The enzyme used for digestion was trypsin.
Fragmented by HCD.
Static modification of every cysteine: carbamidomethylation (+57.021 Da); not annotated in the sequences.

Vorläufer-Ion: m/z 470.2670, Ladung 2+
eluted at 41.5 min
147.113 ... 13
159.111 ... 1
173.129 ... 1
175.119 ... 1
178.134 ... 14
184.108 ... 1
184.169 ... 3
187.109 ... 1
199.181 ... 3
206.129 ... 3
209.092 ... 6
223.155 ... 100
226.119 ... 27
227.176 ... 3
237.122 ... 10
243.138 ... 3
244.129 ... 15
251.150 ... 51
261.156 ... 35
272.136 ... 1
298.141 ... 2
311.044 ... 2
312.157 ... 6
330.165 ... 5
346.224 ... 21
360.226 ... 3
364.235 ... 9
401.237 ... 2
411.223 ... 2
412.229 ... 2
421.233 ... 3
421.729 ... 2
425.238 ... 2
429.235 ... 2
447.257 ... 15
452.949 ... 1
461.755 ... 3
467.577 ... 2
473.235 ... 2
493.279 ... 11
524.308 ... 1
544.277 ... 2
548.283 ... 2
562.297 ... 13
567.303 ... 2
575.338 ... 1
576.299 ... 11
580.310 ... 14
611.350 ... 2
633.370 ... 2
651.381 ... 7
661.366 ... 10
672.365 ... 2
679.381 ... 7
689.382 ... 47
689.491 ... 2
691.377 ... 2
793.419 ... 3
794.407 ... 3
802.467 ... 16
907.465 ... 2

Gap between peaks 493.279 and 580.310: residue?
A difference of 87.031 is observed; it matches serine (S), residue mass 87.032.

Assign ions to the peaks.
y1	147.113
y2	261.156
y3	360.226
y4	447.257
y5	576.299
y6	689.382
y7	802.467
b2	251.150
b3	364.235
b4	493.279
b5	580.310
b6	679.381
b7	793.419
y2-17	244.129
y6-17	672.365
b3-18	346.224
b5-18	562.297
b6-18	661.366
a2	223.155
a6	651.381
precursor-17^2	461.755
internal SV-28	159.111
internal SV	187.109
internal IL-28	199.181
internal IL	227.176
internal LES-18	312.157
internal LES	330.165
internal LESV	429.235

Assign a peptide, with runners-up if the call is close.
  HILESVNK (0.99)

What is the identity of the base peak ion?
m/z: 223.155 | Ion: a2 | Description: the first 2 residues (HI), charge 1+, minus CO

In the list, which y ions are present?
y1, y2, y3, y4, y5, y6 and y7.

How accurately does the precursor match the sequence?
The error is +1.0 ppm relative to the theoretical m/z of 470.2665.